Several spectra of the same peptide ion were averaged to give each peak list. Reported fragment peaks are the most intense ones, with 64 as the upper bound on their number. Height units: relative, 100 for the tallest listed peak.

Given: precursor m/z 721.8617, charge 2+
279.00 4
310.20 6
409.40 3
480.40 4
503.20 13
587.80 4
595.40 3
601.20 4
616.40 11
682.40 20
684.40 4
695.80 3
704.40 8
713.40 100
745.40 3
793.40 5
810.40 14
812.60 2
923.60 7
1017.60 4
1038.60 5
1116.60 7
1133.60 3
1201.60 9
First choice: QIYDLQSDAVYK - 99%
Chemical formula: C65H99N15O22
Share of listed intensity explained: 47%
Order not shown by the fragments: Q1-I2, Y11-K12
Fragment assignments:
y2 310.20
y3 409.40
y4 480.40
b4-NH3 503.20
y5 595.40
b5-NH3 616.40
y6 682.40
y7-NH3 793.40
y7 810.40
y8 923.60
b9-NH3 1017.60
y9 1038.60
b10-NH3 1116.60
b10 1133.60
y10 1201.60

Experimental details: This sample is of Danio rerio origin. Fragmentation by CID. Fragment tolerance: 0.5 m/z.